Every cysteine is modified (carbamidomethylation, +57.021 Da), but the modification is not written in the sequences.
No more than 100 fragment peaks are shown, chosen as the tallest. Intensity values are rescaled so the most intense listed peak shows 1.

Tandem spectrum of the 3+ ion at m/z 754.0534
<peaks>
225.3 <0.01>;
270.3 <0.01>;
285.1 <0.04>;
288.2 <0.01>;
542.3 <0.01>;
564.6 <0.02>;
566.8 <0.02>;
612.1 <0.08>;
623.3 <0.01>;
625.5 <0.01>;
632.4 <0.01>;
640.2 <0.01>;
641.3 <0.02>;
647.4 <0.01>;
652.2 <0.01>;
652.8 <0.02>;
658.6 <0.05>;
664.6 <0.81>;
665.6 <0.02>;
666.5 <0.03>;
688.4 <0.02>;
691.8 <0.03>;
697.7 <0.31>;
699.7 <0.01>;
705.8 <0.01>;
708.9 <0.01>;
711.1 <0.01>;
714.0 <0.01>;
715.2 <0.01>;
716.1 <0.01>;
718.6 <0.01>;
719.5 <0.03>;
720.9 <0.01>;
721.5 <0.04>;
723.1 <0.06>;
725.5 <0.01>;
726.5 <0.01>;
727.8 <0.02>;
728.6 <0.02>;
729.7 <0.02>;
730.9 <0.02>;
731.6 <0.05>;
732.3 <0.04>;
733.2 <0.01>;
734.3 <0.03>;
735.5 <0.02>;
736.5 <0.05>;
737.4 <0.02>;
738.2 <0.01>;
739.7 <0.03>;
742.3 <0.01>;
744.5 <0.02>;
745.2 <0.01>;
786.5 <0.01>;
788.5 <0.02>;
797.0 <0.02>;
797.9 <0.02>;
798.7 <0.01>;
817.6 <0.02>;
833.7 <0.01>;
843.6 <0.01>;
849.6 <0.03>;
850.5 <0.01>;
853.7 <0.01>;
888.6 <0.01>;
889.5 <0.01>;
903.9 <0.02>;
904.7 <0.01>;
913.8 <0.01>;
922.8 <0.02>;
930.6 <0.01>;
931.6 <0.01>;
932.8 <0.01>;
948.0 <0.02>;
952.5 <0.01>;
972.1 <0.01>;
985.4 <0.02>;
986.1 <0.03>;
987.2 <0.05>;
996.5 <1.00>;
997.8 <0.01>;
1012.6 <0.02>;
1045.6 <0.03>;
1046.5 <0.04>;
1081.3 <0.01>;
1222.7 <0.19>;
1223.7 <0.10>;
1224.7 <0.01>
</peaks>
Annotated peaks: no ion series assigned
Top candidate: no confident match

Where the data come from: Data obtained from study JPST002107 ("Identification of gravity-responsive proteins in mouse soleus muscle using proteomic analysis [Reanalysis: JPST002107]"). Species of origin: Mus musculus. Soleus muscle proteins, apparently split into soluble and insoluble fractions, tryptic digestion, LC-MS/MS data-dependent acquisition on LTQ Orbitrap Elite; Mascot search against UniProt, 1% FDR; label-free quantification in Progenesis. Peptides were produced with trypsin as the protease. Tandem mass spectra were obtained on LTQ Orbitrap Elite by means of CID fragmentation. Fragment masses are of low resolution, good to about 0.5 m/z.